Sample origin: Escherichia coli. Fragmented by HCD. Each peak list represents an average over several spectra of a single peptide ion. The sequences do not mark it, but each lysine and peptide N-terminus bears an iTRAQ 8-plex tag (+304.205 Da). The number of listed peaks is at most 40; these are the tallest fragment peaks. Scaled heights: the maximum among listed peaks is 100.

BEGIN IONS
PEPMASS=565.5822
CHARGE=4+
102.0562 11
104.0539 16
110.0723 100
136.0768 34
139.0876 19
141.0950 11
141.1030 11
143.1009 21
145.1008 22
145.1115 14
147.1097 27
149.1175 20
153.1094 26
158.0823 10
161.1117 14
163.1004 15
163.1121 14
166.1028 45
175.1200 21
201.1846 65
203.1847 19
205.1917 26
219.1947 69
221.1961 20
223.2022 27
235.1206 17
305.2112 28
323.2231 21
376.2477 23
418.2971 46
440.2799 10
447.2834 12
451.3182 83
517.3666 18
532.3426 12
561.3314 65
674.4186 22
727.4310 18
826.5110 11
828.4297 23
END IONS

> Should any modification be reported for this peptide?
Modifications to report: none.

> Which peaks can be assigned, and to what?
Imm-E 102.0562
Imm-H 110.0723
whole tag 305.2112
b(1) 376.2477
b(2) 447.2834
y(1) 451.3182
b(3) 561.3314
b(4) 674.4186
y(3) 727.4310
y(4) 826.5110

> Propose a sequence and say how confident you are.
AANILIANNPHVFEK
ID confidence: 0.99
Next best: nothing close

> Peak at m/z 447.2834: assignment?
m/z: 447.2834 | Ion: b(2) | Description: the first 2 residues (AA), charge 1+

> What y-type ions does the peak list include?
y1, y3 and y4.